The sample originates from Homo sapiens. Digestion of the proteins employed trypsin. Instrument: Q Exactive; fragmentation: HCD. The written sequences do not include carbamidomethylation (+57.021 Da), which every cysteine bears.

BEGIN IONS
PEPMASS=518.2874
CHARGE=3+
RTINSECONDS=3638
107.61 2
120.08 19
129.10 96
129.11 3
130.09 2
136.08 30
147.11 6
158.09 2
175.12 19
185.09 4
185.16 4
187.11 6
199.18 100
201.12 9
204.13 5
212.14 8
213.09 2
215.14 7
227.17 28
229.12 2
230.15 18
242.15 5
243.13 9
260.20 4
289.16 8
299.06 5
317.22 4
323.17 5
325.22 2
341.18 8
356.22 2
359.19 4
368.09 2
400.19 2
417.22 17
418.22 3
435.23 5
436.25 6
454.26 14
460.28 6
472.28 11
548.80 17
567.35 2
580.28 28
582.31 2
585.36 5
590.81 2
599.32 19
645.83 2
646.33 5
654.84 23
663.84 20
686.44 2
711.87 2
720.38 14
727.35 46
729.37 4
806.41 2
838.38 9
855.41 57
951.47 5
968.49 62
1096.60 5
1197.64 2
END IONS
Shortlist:
1. LLETKLQFYQNR (99%)
Molecular formula: C71H113N19O20
Calculated mass: 1551.8409 Da
Explained intensity: 74%
Cleavages seen: 11 of 11
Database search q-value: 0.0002
Order not shown by the fragments: none
Explained peaks:
- a(2), 199.18
- y(7), 968.49
- y(6), 855.41
- y(5), 727.35
- immonium Y, 136.08
- b(2), 227.17
- y(4), 580.28
- y(10)-H2O^2, 654.84
- y(10)^2, 663.84
- y(9)^2, 599.32
- y(1), 175.12
- immonium F, 120.08
- internal TK, 230.15
- y(8)^2, 548.80
- y(3), 417.22
- y(11)^2, 720.38
- internal LETK, 472.28
- internal LE, 243.13
- y(6)-NH3, 838.38
- internal ETK-H2O, 341.18
- internal TK-H2O, 212.14
- y(2), 289.16
- internal LE-CO, 215.14
- y(8), 1096.60
- internal LQ, 242.15
- y(7)-NH3, 951.47
- b(5), 585.36
- internal ETK, 359.19
- y(1)-NH3, 158.09
- y(9)-NH3^2, 590.81
- y(9), 1197.64
- y(11)-NH3^2, 711.87
- y(3)-NH3, 400.19
- b(5)-H2O, 567.35
- b(3), 356.22